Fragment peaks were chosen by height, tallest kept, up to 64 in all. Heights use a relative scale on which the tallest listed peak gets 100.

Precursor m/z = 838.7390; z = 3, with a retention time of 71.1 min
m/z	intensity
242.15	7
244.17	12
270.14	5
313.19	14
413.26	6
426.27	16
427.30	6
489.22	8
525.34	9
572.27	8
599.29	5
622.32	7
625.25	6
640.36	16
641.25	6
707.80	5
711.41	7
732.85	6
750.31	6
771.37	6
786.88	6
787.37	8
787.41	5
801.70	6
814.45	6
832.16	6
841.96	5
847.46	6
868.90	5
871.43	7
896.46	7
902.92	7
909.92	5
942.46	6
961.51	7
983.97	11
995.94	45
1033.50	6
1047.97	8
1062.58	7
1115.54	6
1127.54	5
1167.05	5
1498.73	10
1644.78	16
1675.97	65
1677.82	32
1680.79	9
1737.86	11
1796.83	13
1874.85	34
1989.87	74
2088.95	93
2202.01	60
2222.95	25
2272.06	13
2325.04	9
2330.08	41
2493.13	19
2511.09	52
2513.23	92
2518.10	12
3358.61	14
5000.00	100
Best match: AIGALVDAC[Carbamidomethyl]APGLYPDWNDRDPK (prob. 90%)
Mods: carbamidomethylation on C9; Molecular formula: C111H168N30O35S; Theoretical neutral mass: 2513.2009 Da; Precursor error: -2.3 ppm; Intensity explained: 35%; Neutral mass: 2513.195 Da; Order not fixed by the main ion series: A1-I2, P11-D21, P22-K23
Labelled peaks: 244.17 -> y2, 786.88 -> y13++, 1874.85 -> y16, 1989.87 -> y17, 2088.95 -> y18, 2202.01 -> y19, 2330.08 -> y21, 242.15 -> b3, 313.19 -> b4, 426.27 -> b5, 525.34 -> b6, 640.36 -> b7, 711.41 -> b8, 871.43 -> b9, 942.46 -> b10

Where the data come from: Derived from Adineta vaga. Sample details: material: whole animal soluble protein extract. Proteins were subjected to digestion with trypsin. Instrument used: timsTOF Pro.